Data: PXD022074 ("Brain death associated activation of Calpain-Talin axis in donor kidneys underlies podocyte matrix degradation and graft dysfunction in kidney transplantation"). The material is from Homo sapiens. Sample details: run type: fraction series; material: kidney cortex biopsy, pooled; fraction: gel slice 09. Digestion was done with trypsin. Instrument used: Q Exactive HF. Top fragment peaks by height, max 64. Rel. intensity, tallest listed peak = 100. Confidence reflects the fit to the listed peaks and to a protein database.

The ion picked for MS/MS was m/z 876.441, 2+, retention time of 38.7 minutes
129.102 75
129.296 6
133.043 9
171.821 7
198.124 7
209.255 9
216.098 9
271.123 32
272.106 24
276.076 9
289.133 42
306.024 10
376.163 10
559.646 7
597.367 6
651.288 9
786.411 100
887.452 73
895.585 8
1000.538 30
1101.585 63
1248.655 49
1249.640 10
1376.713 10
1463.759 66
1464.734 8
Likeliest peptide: C(+57.02)KSQFTITPGSEQIR
Match probability: 0.99
Next best: none close
Bond coverage: 7 of 14
Precursor neutral mass: 1750.867 Da
Order taken from the database: C1-K2, P9-R15
Annotated peaks:
786.411: y_7
887.452: y_8
1000.538: y_9
1101.585: y_10
1248.655: y_11
1376.713: y_12
1463.759: y_13
289.133: b_2
376.163: b_3
651.288: b_5
271.123: b_2-H2O
272.106: b_2-NH3
133.043: a_1
216.098: int. SQ